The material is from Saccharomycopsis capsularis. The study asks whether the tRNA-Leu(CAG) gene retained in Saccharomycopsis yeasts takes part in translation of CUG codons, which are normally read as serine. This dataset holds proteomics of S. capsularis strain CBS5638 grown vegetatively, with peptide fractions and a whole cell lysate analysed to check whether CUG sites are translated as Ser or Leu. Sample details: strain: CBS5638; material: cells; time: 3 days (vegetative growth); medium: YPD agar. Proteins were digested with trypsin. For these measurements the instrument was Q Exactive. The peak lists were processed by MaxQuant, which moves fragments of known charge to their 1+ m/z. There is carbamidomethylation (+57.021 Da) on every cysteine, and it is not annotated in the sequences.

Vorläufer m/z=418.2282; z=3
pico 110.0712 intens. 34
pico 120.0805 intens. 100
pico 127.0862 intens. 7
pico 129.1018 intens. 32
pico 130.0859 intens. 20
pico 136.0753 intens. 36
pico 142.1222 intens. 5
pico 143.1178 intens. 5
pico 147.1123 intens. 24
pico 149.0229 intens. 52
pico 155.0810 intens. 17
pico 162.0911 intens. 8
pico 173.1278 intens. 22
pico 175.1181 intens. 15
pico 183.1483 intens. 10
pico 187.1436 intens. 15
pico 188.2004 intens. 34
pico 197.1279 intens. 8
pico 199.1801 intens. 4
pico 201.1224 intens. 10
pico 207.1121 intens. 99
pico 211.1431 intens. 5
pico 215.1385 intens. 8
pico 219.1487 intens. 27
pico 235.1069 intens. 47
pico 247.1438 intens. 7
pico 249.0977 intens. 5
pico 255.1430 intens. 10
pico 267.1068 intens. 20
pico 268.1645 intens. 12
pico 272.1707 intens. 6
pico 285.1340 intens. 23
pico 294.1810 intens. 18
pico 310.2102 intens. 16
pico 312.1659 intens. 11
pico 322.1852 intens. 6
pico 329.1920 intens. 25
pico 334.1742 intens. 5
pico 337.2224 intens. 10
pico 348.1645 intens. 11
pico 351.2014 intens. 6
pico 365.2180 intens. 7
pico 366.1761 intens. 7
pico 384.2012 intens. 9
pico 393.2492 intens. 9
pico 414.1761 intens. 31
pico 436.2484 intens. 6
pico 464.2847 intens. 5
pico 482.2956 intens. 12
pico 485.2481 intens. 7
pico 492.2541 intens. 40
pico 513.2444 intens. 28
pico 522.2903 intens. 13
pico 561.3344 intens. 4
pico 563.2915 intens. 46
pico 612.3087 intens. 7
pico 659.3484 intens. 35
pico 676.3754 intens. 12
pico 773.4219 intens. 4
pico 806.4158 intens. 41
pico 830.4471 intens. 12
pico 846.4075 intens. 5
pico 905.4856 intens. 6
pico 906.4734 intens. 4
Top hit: ISFVFHEVFK
Match confidence: 99%
Modifications: none
Formula: C63H89N13O14
Matched intensity: 39%
Backbone bonds with an ion: 8 of 9
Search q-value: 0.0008
Source protein: Vacuolar protein sorting-associated protein 1 (DASC09_013730, A0AAV5QIS5)
Residues: 376-385
Order taken from the database: I1-S2
Peak assignments: {"110.0712": "H immonium", "120.0805": "F immonium", "129.1018": "y1-H2O", "130.0859": "y1-NH3", "147.1123": "y1", "173.1278": "a2", "197.1279": "y3^2", "201.1224": "b2", "294.1810": "y2", "334.1742": "SFV internal", "348.1645": "HEV-H2O internal", "366.1761": "HEV internal", "384.2012": "VFH internal", "393.2492": "y3", "414.1761": "FHE internal", "513.2444": "VFHE internal", "522.2903": "y4", "659.3484": "y5", "806.4158": "y6", "905.4856": "y7"}